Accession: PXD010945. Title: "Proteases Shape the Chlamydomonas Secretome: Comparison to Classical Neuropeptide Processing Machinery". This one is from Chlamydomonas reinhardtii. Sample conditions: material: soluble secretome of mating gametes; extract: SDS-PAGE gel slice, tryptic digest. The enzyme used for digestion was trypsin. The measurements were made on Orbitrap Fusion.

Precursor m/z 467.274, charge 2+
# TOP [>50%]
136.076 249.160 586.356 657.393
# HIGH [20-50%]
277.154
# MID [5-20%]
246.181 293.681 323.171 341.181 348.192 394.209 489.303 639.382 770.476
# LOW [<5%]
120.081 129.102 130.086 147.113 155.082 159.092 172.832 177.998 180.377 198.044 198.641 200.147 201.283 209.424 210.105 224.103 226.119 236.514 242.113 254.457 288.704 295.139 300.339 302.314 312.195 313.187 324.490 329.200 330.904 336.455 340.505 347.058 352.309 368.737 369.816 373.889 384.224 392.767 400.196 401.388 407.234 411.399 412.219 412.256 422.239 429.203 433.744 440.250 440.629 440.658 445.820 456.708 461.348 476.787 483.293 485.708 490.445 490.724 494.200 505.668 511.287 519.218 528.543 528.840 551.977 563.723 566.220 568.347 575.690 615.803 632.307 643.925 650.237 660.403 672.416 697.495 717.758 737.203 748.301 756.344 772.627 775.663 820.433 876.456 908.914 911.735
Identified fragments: 129.10 y1-H2O; 130.09 y1-NH3; 136.08 imm(Y); 147.11 y1; 155.08 internal PG; 224.10 internal PGS-H2O; 226.12 internal APG; 242.11 internal PGS; 246.18 y2; 249.16 a2; 277.15 b2; 293.68 y6 2+; 329.20 y7 2+; 341.18 internal PGSV; 348.19 b3; 440.25 internal PGSVV; 489.30 y5; 568.35 y6-H2O; 586.36 y6; 639.38 y7-H2O; 657.39 y7; 770.48 y8
Interpretation: YLAPGSVVK - confident, 99%
Chemical formula: C44H72N10O12 | Calculated monoisotopic mass: 932.5331 Da | Explained intensity: 71% | Cleavages seen: 6 of 8 | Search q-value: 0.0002 | Taxon: Chlamydomonas reinhardtii